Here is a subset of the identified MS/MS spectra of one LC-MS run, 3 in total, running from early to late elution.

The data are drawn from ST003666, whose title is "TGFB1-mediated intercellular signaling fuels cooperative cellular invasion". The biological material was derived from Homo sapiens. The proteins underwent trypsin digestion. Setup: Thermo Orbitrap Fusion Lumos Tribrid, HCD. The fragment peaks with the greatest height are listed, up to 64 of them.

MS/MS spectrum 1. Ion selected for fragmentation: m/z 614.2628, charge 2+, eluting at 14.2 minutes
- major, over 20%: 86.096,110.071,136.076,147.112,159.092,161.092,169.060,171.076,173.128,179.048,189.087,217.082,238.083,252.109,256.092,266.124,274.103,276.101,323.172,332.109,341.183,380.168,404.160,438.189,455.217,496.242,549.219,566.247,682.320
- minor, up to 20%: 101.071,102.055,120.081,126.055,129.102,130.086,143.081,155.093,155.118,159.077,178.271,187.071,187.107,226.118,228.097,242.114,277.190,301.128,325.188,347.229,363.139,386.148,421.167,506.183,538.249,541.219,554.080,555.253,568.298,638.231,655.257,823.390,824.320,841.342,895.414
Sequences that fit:
#1 EGSIWNHQPC[Carbamidomethyl] 99%
Modifications: carbamidomethylation on C10
Elemental formula: C52H74N16O17S
Calculated monoisotopic mass: 1226.5139 Da
Matched intensity: 44%
Stretches of unproven order: E1-G2
Assigned peaks: [(276.101, "y(2)+"), (86.096, "Imm-L/I"), (566.247, "int. WNHQ"), (159.092, "Imm-W"), (179.048, "y(1)+"), (380.168, "int. NHQ"), (438.189, "int. WNH"), (110.071, "Imm-H"), (256.092, "b(3)-H2O+"), (274.103, "b(3)+"), (169.060, "b(2)-H2O+"), (404.160, "y(3)+"), (187.071, "b(2)+"), (102.055, "a(1)+"), (541.219, "y(4)+"), (101.071, "Imm-Q"), (841.342, "y(6)+"), (386.148, "y(3)-H2O+"), (159.077, "a(2)+"), (655.257, "y(5)+"), (638.231, "y(5)-NH3+"), (824.320, "y(6)-NH3+"), (555.253, "b(5)-H2O+")]

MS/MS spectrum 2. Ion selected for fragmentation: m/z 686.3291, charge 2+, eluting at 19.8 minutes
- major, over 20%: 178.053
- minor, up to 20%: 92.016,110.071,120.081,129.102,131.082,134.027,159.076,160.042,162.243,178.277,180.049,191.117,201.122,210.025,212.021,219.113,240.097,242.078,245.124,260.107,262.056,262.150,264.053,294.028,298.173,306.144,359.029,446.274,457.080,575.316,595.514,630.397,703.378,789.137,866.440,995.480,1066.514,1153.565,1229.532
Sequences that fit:
#1 FASAEYQEALSR 99%
Modifications: none
Elemental formula: C60H90N16O21
Calculated monoisotopic mass: 1370.6466 Da
Matched intensity: 18%
Stretches of unproven order: F1-A2, A9-L10, S11-R12
Assigned peaks: [(120.081, "Imm-F"), (866.440, "y(7)+"), (191.117, "a(2)+"), (995.480, "y(8)+"), (703.378, "y(6)+"), (219.113, "b(2)+"), (446.274, "y(4)+"), (1066.514, "y(9)+"), (1153.565, "y(10)+"), (575.316, "y(5)+"), (306.144, "b(3)+"), (262.150, "y(2)+"), (245.124, "y(2)-NH3+")]

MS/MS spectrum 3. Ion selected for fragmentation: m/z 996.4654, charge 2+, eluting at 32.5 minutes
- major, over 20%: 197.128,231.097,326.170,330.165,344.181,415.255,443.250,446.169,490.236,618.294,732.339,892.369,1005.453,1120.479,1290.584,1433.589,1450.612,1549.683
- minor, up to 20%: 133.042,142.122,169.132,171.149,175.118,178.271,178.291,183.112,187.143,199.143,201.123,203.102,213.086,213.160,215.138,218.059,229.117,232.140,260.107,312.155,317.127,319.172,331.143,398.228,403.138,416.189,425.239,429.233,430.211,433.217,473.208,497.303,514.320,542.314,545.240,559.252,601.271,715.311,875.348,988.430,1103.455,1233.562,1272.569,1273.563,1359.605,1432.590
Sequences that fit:
#1 LTEVVC[Carbamidomethyl]GLDLC[Carbamidomethyl]NQGNSGR 99%
Modifications: carbamidomethylation on C6 and carbamidomethylation on C11
Elemental formula: C79H134N26O30S2
Calculated monoisotopic mass: 1990.9201 Da
Matched intensity: 93%
Stretches of unproven order: L1-T2
Assigned peaks: [(1005.453, "y(9)+"), (326.170, "b(3)-H2O+"), (1290.584, "y(12)+"), (1450.612, "y(13)+"), (1120.479, "y(10)+"), (197.128, "b(2)-H2O+"), (892.369, "y(8)+"), (344.181, "b(3)+"), (443.250, "b(4)+"), (330.165, "int. TEV"), (1549.683, "y(14)+"), (490.236, "y(5)+"), (732.339, "y(7)+"), (231.097, "int. TE"), (415.255, "a(4)+"), (446.169, "int. C[Carbamidomethyl]GLD"), (1433.589, "y(13)-NH3+"), (618.294, "y(6)+"), (215.138, "b(2)+"), (1233.562, "y(11)+"), (319.172, "y(3)+"), (187.143, "a(2)+"), (425.239, "b(4)-H2O+"), (201.123, "int. EV-CO"), (229.117, "int. EV"), (175.118, "y(1)+"), (213.086, "int. TE-H2O"), (331.143, "int. C[Carbamidomethyl]GL"), (433.217, "y(4)+"), (715.311, "y(7)-NH3+"), (232.140, "y(2)+"), (601.271, "y(6)-NH3+"), (988.430, "y(9)-NH3+"), (875.348, "y(8)-NH3+"), (1103.455, "y(10)-NH3+"), (1273.563, "y(12)-NH3+"), (429.233, "int. TEVV"), (260.107, "int. VC[Carbamidomethyl]"), (218.059, "int. C[Carbamidomethyl]G"), (133.042, "Imm-C(cam)"), (312.155, "int. TEV-H2O"), (416.189, "y(4)-NH3+"), (542.314, "b(5)+"), (317.127, "int. VC[Carbamidomethyl]G"), (514.320, "a(5)+"), (171.149, "int. VV-CO"), (403.138, "int. C[Carbamidomethyl]NQ"), (430.211, "int. VC[Carbamidomethyl]GL"), (473.208, "y(5)-NH3+"), (199.143, "int. VV"), (203.102, "int. TE-CO"), (1272.569, "y(12)-H2O+")]